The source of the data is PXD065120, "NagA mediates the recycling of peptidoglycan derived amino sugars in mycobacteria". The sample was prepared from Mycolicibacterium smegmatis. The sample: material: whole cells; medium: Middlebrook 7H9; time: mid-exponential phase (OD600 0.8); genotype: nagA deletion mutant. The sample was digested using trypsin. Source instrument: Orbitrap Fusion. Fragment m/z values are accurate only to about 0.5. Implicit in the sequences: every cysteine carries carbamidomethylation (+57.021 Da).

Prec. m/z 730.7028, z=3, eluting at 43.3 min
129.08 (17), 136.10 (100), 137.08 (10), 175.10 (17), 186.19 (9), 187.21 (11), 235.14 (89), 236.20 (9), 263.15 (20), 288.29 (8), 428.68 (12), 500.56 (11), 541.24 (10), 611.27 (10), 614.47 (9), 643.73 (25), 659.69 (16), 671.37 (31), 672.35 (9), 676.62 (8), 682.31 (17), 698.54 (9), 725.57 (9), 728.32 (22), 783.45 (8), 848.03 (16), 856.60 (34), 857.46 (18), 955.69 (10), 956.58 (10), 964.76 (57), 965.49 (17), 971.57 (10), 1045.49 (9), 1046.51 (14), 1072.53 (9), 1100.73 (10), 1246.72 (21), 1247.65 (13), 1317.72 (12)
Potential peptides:
* YVTDQEHAFQDGKGNLVIR (99%)
Precursor error: +0.0 ppm | Share of listed intensity explained: 69% | Bond coverage: 10 of 18
Explained peaks: {"immonium Y": 136.10, "a2": 235.14, "y17^2": 964.76, "y8 or y15^2": 856.60, "y6": 671.37, "y17^3": 643.73, "y13^2": 728.32, "y11": 1246.72, "b2": 263.15, "y1": 175.10, "y12^2": 659.69, "y11 isotope": 1247.65, "y12": 1317.72, "y9": 971.57, "y17-18^2": 955.69, "y5": 614.47, "y6 isotope": 672.35, "y2": 288.29, "y18^3": 676.62, "y14-18^2": 783.45}